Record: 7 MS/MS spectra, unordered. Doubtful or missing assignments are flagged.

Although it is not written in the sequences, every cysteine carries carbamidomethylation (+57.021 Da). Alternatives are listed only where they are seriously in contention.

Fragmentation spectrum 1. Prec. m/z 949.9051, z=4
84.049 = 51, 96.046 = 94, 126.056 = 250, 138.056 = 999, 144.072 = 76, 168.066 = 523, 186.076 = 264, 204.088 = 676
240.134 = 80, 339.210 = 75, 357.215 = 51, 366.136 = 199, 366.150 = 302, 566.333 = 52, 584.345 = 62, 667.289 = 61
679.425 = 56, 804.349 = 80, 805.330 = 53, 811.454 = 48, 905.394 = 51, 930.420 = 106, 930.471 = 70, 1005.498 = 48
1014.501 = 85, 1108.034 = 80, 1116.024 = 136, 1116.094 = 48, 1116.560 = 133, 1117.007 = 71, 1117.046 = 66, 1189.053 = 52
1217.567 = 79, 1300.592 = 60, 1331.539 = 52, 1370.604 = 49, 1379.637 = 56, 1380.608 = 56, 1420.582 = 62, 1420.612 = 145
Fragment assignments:
y6	667.289
y7 +H	804.349
y8 +T	905.394
b4	357.215
b6 +IN	584.345
b3-H2O	240.134
b6-H2O	566.333
b7-H2O	679.425
ox HexNAc fragment	138.056
ox HexNAc-2H2O	168.066
ox HexNAc-H2O	186.076
ox HexNAc	204.088
ox HexHexNAc	366.136
Y0++	1014.501
Y4++	1379.637
Peptide call: VASVININPNTTHSTGSCR carrying about 1769 Da of N-glycan of unsettled composition (0.90)

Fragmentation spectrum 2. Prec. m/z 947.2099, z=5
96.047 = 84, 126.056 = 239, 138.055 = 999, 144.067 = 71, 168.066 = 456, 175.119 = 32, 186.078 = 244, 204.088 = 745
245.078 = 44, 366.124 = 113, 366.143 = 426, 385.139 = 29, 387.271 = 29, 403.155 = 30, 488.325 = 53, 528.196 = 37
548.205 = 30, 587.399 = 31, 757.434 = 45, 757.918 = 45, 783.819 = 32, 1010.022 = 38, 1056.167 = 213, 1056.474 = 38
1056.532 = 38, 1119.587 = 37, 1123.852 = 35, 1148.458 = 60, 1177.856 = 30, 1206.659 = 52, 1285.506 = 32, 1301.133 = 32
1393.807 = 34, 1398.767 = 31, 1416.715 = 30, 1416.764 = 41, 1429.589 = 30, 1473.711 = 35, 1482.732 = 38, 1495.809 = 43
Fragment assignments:
y1 +R	175.119
y3 +VL	387.271
y4 +T	488.325
y5 +V	587.399
b2 +DE	245.078
b10	1148.458
b11 +H	1285.506
b13 +SG	1429.589
b14++ +H	783.819
b4-H2O	385.139
b5-H2O	548.205
ox HexNAc fragment	138.055
ox HexNAc fragment	144.067
ox HexNAc-2H2O	168.066
ox HexNAc-H2O	186.078
ox HexNAc	204.088
ox HexHexNAc	366.143
ox Hex2HexNAc	528.196
Y1+++	1056.167
Y2+++	1123.852
Y3+++	1177.856
Peptide call: DEGTYTCALHHSGHSPPISSQNVTVLR with an N-glycan of about 1769 Da, composition not settled (0.90)

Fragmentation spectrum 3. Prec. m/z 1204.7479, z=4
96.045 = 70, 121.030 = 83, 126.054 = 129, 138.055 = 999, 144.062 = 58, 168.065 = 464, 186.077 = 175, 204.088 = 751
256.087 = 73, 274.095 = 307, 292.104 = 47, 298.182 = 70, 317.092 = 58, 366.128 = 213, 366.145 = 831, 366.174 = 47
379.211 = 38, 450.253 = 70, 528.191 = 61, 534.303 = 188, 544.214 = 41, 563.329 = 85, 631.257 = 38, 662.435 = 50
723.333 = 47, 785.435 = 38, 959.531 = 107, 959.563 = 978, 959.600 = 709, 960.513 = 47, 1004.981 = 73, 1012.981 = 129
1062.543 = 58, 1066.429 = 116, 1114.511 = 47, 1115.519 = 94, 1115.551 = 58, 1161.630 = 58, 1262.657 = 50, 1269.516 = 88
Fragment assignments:
y3 +FGR	379.211
y4 +A	450.253
y5 +I	563.329
y9	959.563
y11 +SD	1161.630
y12 +T	1262.657
b10	1066.429
b3-H2O	317.092
b6-H2O	631.257
ox HexNAc fragment	138.055
ox HexNAc-2H2O	168.065
ox HexNAc-H2O	186.077
ox HexNAc	204.088
ox HexHexNAc	366.145
ox Hex2HexNAc	528.191
Y0++	1012.981
Y1++	1114.511
Peptide call: SSCGKENTSDPSLVIAFGR, glycosylated (about 2791 Da of glycan, composition uncertain) (0.90)

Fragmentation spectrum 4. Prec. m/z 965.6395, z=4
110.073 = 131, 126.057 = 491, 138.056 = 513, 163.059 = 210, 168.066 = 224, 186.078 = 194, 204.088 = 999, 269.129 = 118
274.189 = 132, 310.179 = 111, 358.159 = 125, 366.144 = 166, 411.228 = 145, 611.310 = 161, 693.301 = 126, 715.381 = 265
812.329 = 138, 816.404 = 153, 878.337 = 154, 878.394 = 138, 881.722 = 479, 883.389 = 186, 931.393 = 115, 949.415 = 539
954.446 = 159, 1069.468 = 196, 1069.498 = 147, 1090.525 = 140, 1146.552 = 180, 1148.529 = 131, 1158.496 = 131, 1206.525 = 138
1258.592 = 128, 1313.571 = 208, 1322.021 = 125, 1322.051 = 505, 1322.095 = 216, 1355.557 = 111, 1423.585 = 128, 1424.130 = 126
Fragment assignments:
y2 +YK	310.179
y3 +T	411.228
y5 +AE	611.310
y8 +VED	954.446
y9 +D	1069.468
y10 +H	1206.525
y15++	883.389
b8	878.394
b3-H2O	269.129
b21-H2O++	1158.496
ox HexNAc fragment	138.056
ox HexNAc-2H2O	168.066
ox HexNAc-H2O	186.078
ox HexNAc	204.088
ox HexHexNAc	366.144
Y0+++	881.722
Y1+++	949.415
Imm-H	110.073
Peptide call: N(+1216.42)ATYGHYAPGEEFHDVEDAETYK (0.90)
Molecular formula: C163H235N31O77

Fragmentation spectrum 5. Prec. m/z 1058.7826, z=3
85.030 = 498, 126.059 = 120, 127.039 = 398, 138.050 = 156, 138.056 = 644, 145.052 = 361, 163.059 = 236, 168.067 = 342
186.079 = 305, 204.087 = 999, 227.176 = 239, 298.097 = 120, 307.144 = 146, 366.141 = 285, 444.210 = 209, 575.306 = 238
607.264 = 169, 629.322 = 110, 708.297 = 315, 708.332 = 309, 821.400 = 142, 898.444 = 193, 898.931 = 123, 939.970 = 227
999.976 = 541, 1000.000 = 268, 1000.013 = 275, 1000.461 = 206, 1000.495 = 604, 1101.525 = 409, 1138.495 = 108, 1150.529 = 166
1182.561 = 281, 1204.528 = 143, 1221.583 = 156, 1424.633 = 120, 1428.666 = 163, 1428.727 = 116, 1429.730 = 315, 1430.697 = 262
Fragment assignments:
y2 +CK	307.144
y3 +H	444.210
y4 +Y	607.264
y6 +IT	821.400
y9 +SQN	1150.529
y10 +A	1221.583
b2 +LL	227.176
y10-NH3	1204.528
b6-NH3	629.322
ox HexNAc fragment	138.056
ox HexNAc-2H2O	168.067
ox HexNAc-H2O	186.079
ox HexNAc	204.087
ox HexHexNAc	366.141
Y0++	898.444
Y1++	999.976
Y2++	1101.525
Y3++	1182.561
internal HC	298.097
Peptide call: LLANYASQN(+1378.48)ITYHCK (0.90)
Molecular formula: C131H208N24O64S

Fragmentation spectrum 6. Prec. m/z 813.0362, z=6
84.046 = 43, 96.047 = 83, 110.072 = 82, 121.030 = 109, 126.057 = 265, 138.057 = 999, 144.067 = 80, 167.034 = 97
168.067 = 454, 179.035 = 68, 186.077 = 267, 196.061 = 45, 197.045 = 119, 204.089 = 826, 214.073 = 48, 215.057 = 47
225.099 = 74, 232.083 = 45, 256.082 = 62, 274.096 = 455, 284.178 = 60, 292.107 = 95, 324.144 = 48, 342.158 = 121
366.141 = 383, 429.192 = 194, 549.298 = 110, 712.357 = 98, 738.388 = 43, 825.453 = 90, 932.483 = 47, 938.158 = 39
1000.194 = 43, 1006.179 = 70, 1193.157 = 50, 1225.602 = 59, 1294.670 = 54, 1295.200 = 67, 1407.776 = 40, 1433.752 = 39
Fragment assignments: nothing assigned
Peptide call: no confident match

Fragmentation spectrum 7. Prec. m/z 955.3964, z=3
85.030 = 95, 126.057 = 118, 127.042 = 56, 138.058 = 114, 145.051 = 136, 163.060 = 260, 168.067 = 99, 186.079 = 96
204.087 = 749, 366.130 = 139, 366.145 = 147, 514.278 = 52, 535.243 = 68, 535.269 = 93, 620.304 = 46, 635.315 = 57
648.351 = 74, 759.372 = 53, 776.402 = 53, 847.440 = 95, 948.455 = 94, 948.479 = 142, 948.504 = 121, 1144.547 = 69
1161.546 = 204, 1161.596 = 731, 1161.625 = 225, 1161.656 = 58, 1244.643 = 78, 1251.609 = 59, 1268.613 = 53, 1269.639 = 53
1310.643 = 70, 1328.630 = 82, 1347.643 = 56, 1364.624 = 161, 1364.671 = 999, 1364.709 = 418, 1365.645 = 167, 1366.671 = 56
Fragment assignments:
y5	648.351
y6 +Q	776.402
y7 +A	847.440
y8 +T	948.479
y6-NH3	759.372
ox HexNAc fragment	138.058
ox HexNAc-2H2O	168.067
ox HexNAc-H2O	186.079
ox HexNAc	204.087
ox HexHexNAc	366.145
Y0	1161.596
Y1	1364.671
Peptide call: N(+1702.58)VTAQICIDK (0.90)
Molecular formula: C112H190N16O67S

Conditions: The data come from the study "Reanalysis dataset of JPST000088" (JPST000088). organism=Homo sapiens. Raw data were re-searched with three search engines and a combined score under target-decoy FDR control. Runs are repeated analyses of the same fibroblast line, with no experimental groups. Protein digestion was performed with trypsin. The measurements were made on TripleTOF 5600.